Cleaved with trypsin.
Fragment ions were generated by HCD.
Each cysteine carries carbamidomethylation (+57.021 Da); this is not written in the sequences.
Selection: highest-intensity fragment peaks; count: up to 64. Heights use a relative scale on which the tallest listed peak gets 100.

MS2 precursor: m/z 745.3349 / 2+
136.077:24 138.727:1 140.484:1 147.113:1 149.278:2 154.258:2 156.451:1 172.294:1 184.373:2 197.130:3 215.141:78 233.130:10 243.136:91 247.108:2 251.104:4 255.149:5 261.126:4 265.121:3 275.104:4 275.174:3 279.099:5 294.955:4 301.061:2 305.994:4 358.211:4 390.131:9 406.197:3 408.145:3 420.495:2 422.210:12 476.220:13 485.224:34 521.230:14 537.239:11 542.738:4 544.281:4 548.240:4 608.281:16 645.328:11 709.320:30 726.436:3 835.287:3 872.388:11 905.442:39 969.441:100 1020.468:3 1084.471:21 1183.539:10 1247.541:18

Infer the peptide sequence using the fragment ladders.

Given a precursor m/z of 745.3349 and a charge of 2+, the neutral mass equals 1488.655 Da.

y ladder from the C-terminus, baseline water + proton = 19.018:
y1 147.113: +128.095 = K
y2 275.174: +128.061 = Q
y3 422.210: +147.036 = M(+15.99)
y4 537.239: +115.029 = D
y5 608.281: +71.042 = A
y6 709.320: +101.039 = T
y7 872.388: +163.068 = Y
y8 969.441: +97.053 = P
y9 1084.471: +115.030 = D
y10 1247.541: +163.070 = Y
Last y -> MH+ (whole peptide): 242.12 = a gap consistent with E + L/I, or K + N

Reading from the N-terminal end, the b series starts at a proton (1.007):
b2 243.136: +242.129 = a gap consistent with E + L/I, or K + N
b3 406.197: +163.061 = Y
b4 521.230: +115.033 = D

Partial sequence: <242.129>YDPYTADM[+15.9949]QK.

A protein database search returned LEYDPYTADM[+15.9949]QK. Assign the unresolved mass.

LE weighs 242.127, for the gap of 242.129.
Calculated mass 1488.644 Da; observed 1488.655 Da.

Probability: 99%
Marked peaks:
136.077,Y immonium
147.113,y1
215.141,a2
233.130,int(PY-CO)
243.136,b2
247.108,int(YT-H2O)
251.104,int(YD-CO)
261.126,int(PY)
265.121,int(YT)
275.174,y2
279.099,int(YD)
358.211,y3-CH4SO
390.131,int(EYD-H2O)
406.197,b3
408.145,int(EYD)
422.210,y3
476.220,y8-H2O 2+
485.224,y8 2+
521.230,b4
537.239,y4
542.738,y9 2+
548.240,int(PYTAD)
608.281,y5
645.328,y6-CH4SO
709.320,y6
872.388,y7
905.442,y8-CH4SO
969.441,y8
1020.468,y9-CH4SO
1084.471,y9
1183.539,y10-CH4SO
1247.541,y10